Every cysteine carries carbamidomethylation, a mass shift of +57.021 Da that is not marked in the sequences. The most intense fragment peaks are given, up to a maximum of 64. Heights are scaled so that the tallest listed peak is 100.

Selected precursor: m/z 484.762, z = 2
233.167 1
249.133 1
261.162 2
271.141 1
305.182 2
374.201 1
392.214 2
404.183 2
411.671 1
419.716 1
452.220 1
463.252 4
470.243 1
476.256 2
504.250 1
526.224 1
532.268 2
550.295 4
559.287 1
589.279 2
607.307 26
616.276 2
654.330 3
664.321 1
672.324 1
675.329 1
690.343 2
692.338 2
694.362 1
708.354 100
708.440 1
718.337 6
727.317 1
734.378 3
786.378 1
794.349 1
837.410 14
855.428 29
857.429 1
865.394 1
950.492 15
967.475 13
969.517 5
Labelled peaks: 708.354 y8; 855.428 y9; 607.307 y7; 837.410 y9-H2O; 463.252 y5; 305.182 y3; 392.214 y4; 261.162 b2; 532.268 y6-H2O; 690.343 y8-H2O; 374.201 y4-H2O; 233.167 a2; 559.287 b6-H2O
Suggested sequence: LFTGSASTGK [fairly high, 90%]
Modifications: none
Molecular formula: C42H69N11O15
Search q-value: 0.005
Observed mass: 967.509 Da

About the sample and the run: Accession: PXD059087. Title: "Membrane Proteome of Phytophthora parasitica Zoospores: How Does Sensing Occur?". Origin (species): Phytophthora nicotianae. Proteins were proteolysed with trypsin. Spectra were acquired on timsTOF Pro.